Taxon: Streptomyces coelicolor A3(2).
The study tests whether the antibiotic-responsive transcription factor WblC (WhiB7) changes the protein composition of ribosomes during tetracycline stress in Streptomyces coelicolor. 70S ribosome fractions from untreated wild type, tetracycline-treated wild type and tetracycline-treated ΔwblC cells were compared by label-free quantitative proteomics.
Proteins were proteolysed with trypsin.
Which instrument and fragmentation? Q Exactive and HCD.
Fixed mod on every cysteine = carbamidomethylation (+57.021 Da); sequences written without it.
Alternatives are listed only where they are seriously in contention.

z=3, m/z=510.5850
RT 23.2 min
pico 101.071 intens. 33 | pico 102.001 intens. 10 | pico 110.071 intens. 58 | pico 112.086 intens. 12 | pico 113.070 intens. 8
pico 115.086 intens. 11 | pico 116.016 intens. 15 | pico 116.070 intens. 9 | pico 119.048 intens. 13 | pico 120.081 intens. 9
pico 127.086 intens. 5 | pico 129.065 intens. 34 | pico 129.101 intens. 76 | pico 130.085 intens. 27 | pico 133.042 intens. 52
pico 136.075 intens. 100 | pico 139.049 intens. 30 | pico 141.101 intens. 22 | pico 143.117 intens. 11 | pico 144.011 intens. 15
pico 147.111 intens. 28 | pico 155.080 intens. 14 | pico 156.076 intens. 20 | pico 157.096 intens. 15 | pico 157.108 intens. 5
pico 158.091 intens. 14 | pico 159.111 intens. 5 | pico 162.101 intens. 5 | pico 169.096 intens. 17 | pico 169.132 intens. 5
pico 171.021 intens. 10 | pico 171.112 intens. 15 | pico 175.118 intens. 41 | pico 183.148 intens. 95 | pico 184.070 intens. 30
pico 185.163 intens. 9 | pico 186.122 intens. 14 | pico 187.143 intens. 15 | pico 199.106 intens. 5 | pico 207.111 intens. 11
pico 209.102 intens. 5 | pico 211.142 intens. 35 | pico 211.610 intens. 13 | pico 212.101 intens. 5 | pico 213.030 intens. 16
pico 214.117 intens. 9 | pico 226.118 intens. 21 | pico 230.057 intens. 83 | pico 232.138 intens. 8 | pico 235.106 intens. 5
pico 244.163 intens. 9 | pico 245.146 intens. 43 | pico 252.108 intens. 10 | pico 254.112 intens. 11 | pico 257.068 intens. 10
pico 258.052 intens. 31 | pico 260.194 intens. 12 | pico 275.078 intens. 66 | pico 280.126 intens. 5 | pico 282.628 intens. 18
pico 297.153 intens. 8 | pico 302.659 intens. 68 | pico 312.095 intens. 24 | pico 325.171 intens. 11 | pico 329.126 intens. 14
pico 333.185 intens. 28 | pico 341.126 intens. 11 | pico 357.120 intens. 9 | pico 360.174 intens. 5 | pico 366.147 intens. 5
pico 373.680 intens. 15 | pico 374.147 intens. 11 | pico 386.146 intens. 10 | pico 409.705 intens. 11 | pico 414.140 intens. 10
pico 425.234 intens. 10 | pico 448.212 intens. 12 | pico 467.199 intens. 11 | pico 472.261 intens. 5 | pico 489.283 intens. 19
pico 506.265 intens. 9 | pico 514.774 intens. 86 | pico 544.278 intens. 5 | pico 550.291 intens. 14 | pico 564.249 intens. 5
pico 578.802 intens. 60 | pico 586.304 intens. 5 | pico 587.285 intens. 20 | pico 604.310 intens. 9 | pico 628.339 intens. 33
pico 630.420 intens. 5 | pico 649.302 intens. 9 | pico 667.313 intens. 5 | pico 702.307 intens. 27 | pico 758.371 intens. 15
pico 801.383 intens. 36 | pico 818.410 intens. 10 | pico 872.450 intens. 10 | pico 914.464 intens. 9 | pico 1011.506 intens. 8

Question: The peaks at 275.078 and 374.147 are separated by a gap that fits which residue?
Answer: Gap: 99.069 | Match: valine (V) | Residue mass: 99.068

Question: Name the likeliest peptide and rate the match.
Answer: CNVGAPIVDDRTGR
Conf.: 99%

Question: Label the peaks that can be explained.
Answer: 175.118: y1 +R | 232.138: y2 +G | 333.185: y3 +T | 489.283: y4 +R | 245.146: y4^2 | 604.310: y5 +D | 302.659: y5^2 | 360.174: y6^2 +D | 818.410: y7 +V | 409.705: y7^2 | 514.774: y9^2 +PI | 550.291: y10^2 +A | 578.802: y11^2 +G | 628.339: y12^2 +V | 275.078: b2 +CN | 374.147: b3 +V | 157.108: y1-H2O | 158.091: y1-NH3 | 472.261: y4-NH3 | 586.304: y5-H2O | 587.285: y5-NH3 | 702.307: y6-NH3 | 801.383: y7-NH3 | 914.464: y8-NH3 | 1011.506: y9-NH3 | 506.265: y9-NH3^2 | 257.068: b2-H2O | 258.052: b2-NH3 | 357.120: b3-NH3 | 414.140: b4-NH3 | 133.042: a1 | 226.118: internal GAP | 425.234: internal PIVD | 112.086: imm(R-NH3)

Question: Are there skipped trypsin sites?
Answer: Total missed: 1 (after R11).

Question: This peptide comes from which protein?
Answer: Electron transfer oxidoreductase (SCO4559, Q9XAQ1), residues 133 to 146.

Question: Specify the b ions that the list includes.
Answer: b2 and b3.